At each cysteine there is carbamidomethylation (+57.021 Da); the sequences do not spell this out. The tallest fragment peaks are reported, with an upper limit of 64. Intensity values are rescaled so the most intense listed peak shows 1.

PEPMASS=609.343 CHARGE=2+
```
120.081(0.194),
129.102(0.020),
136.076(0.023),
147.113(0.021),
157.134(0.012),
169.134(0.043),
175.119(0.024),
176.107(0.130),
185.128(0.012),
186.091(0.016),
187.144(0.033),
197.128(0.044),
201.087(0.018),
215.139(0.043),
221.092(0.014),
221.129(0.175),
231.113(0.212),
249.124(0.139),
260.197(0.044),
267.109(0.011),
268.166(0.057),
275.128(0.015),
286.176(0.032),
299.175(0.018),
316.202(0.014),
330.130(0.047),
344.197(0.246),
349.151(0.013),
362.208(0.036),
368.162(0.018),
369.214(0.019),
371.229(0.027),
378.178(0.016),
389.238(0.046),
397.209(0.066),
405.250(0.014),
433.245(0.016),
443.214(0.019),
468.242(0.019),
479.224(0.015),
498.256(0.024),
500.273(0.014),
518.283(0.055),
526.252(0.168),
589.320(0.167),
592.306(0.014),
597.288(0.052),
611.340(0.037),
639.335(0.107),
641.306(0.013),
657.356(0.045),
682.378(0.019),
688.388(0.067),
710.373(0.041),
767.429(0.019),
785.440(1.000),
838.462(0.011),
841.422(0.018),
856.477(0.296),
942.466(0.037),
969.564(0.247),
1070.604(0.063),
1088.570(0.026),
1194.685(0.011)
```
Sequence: FTLAPVAEELK
Confidence: 99%
Formula: C57H92N12O17
Theoretical neutral mass: 1216.6703 Da
Matched intensity: 85%
Backbone bonds with an ion: 10 of 10
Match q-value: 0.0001
Residues the ladder does not order: none
Peak assignments: [(120.081, "imm F"), (129.102, "y1-H2O"), (147.113, "y1"), (157.134, "internal LA-CO"), (169.134, "internal PV-CO"), (185.128, "internal LA"), (187.144, "internal TL-CO"), (197.128, "internal PV"), (201.087, "internal AE"), (215.139, "internal TL"), (221.129, "a2"), (231.113, "b2-H2O"), (249.124, "b2"), (260.197, "y2"), (268.166, "internal APV"), (286.176, "internal TLA"), (330.130, "internal AEE"), (344.197, "b3-H2O"), (362.208, "b3"), (371.229, "y3-H2O"), (389.238, "y3"), (397.209, "internal PVAE"), (405.250, "a4"), (433.245, "b4"), (443.214, "internal AEEL"), (500.273, "y4-H2O"), (518.283, "y4"), (526.252, "internal PVAEE"), (589.320, "y5"), (639.335, "internal PVAEEL"), (688.388, "y6"), (767.429, "y7-H2O"), (785.440, "y7"), (838.462, "y8-H2O"), (856.477, "y8"), (969.564, "y9"), (1070.604, "y10")]

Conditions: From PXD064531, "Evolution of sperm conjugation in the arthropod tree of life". Experimental condition: organism: Cuerna striata; material: spermatostyles (pooled from several males); extract: SDS-PAGE gel slice, in-gel tryptic digest; fraction: gel slice 3. The protein sample was treated with trypsin for digestion. Mass spectrometer used: Orbitrap Fusion Lumos.